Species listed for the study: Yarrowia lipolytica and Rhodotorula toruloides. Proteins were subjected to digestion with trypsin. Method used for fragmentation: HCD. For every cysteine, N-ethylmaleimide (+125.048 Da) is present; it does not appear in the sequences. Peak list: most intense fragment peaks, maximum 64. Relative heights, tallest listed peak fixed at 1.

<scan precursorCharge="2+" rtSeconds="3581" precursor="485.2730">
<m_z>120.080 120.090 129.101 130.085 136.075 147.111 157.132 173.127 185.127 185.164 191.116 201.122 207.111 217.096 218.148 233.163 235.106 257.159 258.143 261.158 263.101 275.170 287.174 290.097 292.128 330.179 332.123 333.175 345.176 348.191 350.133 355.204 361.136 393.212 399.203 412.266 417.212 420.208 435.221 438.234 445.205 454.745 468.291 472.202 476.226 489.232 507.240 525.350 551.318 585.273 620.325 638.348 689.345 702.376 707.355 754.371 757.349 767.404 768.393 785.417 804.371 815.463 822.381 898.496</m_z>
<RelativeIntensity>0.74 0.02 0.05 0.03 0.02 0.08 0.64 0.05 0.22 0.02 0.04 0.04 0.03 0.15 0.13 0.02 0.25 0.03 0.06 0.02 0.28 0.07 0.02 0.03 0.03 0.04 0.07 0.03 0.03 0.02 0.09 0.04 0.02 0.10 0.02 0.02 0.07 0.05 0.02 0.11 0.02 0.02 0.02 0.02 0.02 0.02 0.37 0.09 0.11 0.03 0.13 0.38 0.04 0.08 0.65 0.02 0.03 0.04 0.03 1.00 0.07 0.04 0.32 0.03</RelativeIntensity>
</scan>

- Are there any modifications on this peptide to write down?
  No.

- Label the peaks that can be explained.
    147.111 y1
  275.170 y2
  438.234 y3
  551.318 y4
  638.348 y5
  785.417 y6
  393.212 y6^2+
  898.496 y7
  185.127 b2
  129.101 y1-18
  130.085 y1-17
  257.159 y2-18
  258.143 y2-17
  767.404 y6-18
  768.393 y6-17
  157.132 a2
  173.127 int. SL-28
  201.122 int. SL
  207.111 int. FS-28
  217.096 int. FS-18
  233.163 int. LF-28
  235.106 int. FS
  261.158 int. LF
  292.128 int. YQ
  330.179 int. LFS-18
  348.191 int. LFS
  120.080 imm(F)
  136.075 imm(Y)

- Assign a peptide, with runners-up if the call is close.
  ALFSLYQK - 0.99

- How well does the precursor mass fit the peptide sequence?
  Compared with the calculated m/z (485.2738), the error amounts to -1.7 ppm.

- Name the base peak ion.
  At m/z 785.417: y6, corresponding to the last 6 residues (FSLYQK), charge 1+.

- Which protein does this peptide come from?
  BY PROTMAP: gi|472587509|gb|EMS25005.1| cohesin complex subunit SA-1/2 [Rhodosporidium toruloides NP11] gi|647398558|emb|CDR42575.1| RHTO0S07e01508g1_1 [Rhodosporidium toruloides] (FGENESH: predicted gene_7.15, A0A0K3CDJ1, Rhodotorula toruloides), residues 422 to 429 (other genes whose proteins hold it: 3).

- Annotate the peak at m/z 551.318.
  m/z 551.318 is identified as y4, representing the last 4 residues (LYQK), charge 1+.